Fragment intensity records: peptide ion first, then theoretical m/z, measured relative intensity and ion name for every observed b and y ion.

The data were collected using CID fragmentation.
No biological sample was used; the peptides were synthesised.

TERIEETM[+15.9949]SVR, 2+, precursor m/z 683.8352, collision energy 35
568.790; 999 y9^2 | 609.302; 500 y5 | 629.325; 999 b5
738.345; 250 y6 | 758.368; 500 b6

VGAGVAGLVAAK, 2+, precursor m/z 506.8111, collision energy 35
147.113; 10 y1 | 157.097; 30 b2 | 218.150; 30 y2
228.134; 60 b3 | 285.156; 140 b4 | 289.187; 50 y3
315.203; 20 y7^2 | 364.737; 30 y8^2 | 384.224; 310 b5
388.255; 80 y4 | 393.248; 30 y9^2 | 428.766; 90 y10^2
455.261; 200 b6 | 457.277; 40 y11^2 | 501.340; 20 y5
512.283; 10 b7 | 558.361; 509 y6 | 625.367; 80 b8
629.398; 999 y7 | 724.435; 70 b9 | 728.466; 110 y8
785.488; 190 y9 | 795.472; 30 b10 | 856.525; 100 y10
866.509; 80 b11 | 913.547; 90 y11

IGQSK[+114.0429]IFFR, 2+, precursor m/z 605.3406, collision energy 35
175.119; 30 y1 | 299.171; 70 b3 | 322.187; 340 y2
386.203; 40 b4 | 412.742; 10 y5^2 | 456.259; 60 y6^2
469.256; 639 y3 | 518.285; 10 b8^2 | 520.288; 180 y7^2
548.799; 999 y8^2 | 582.340; 519 y4 | 628.341; 250 b5
741.425; 340 b6 | 824.478; 210 y5 | 888.494; 230 b7
911.510; 410 y6 | 1035.562; 160 b8 | 1039.568; 30 y7
1096.590; 50 y8

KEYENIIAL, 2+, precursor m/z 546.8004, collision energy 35
203.139; 320 y2 | 316.223; 90 y3 | 389.193; 30 b6^2
421.208; 20 b3 | 429.307; 20 y4 | 445.735; 360 b7^2
481.253; 999 b8^2 | 664.294; 30 b5 | 777.378; 280 b6
890.462; 869 b7 | 961.499; 400 b8

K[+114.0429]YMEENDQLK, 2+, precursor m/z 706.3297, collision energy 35
260.197; 30 y2 | 388.255; 70 y3 | 406.208; 250 b2
503.282; 60 y4 | 537.249; 320 b3 | 617.325; 160 y5
633.277; 10 b9^2 | 666.292; 110 b4 | 746.368; 250 y6
795.334; 90 b5 | 875.411; 450 y7 | 909.377; 30 b6
1006.451; 999 y8 | 1024.404; 130 b7 | 1152.463; 70 b8
1169.514; 110 y9 | 1265.547; 100 b9

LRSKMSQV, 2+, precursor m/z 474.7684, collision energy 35
246.145; 120 y2 | 270.192; 320 b2 | 333.177; 440 y3
352.200; 160 b6^2 | 357.224; 120 b3 | 416.229; 999 b7^2
418.226; 80 y7^2 | 464.217; 80 y4 | 485.319; 360 b4
592.312; 80 y5 | 616.360; 679 b5 | 679.344; 280 y6
703.392; 400 b6 | 831.451; 80 b7

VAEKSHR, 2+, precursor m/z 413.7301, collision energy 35
171.113; 190 b2 | 175.119; 220 y1 | 258.145; 30 b5^2
264.156; 60 y4^2 | 300.155; 60 b3 | 312.178; 110 y2
326.674; 20 b6^2 | 328.677; 230 y5^2 | 364.196; 999 y6^2
399.210; 669 y3 | 428.250; 40 b4 | 515.282; 40 b5
527.305; 490 y4 | 652.341; 160 b6 | 656.347; 390 y5
727.385; 80 y6

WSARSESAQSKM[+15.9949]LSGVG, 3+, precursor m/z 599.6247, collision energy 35
319.161; 37 y4 | 438.204; 37 b8^2 | 461.737; 12 y9^2
497.255; 12 y10^2 | 502.233; 125 b9^2 | 540.771; 50 y11^2
545.749; 100 b10^2 | 579.281; 25 y6 | 588.289; 100 b5
683.314; 12 b12^2 | 707.376; 37 y7 | 739.856; 250 b13^2
762.378; 87 y15^2 | 783.372; 125 b14^2 | 794.408; 62 y8
804.363; 37 b7 | 805.894; 37 y16^2 | 811.883; 999 b15^2
861.417; 25 b16^2 | 875.401; 25 b8 | 922.466; 25 y9

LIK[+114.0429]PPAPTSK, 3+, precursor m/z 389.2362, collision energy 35
147.113; 40 y1 | 216.626; 340 y4^2 | 227.175; 170 b2
235.160; 40 b3^2 | 283.687; 130 b4^2 | 300.671; 30 y6^2
332.213; 140 b5^2 | 335.193; 50 y3 | 349.198; 230 y7^2
367.732; 999 b6^2 | 416.258; 20 b7^2 | 432.245; 689 y4
466.782; 40 b8^2 | 469.313; 80 b3 | 470.267; 400 y8^2
503.282; 60 y5 | 510.298; 30 b9^2 | 526.809; 160 y9^2
566.366; 20 b4 | 600.335; 90 y6 | 663.419; 20 b5
697.388; 40 y7 | 734.456; 90 b6

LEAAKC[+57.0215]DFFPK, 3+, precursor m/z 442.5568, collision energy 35
243.134; 130 b2 | 244.166; 20 y2 | 471.231; 10 y7^2
506.750; 50 y8^2 | 538.302; 20 y4 | 542.268; 999 y9^2
606.790; 210 y10^2

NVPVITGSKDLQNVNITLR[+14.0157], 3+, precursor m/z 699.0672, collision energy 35
214.119; 24 b2 | 403.266; 24 y3 | 523.324; 12 b5
624.372; 12 b6 | 626.848; 36 b12^2 | 630.393; 59 y5
681.393; 24 b7 | 683.870; 24 b13^2 | 733.404; 48 b14^2
736.415; 48 y13^2 | 786.939; 48 y14^2 | 843.505; 71 y7
846.968; 36 b16^2 | 941.541; 999 y17^2

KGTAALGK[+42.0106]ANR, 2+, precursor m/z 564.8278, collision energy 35
175.119; 30 y1 | 186.124; 70 b2 | 287.171; 40 b3
289.162; 50 y2 | 358.208; 70 b4 | 360.199; 120 y3
385.232; 10 b8^2 | 386.227; 20 y7^2 | 429.246; 110 b5
472.270; 30 y9^2 | 500.780; 30 y10^2 | 530.305; 120 y4
542.330; 390 b6 | 587.326; 999 y5 | 599.351; 40 b7
700.410; 599 y6 | 769.457; 90 b8 | 771.447; 529 y7
840.494; 60 b9 | 842.484; 240 y8 | 943.532; 190 y9
954.537; 80 b10 | 1000.553; 749 y10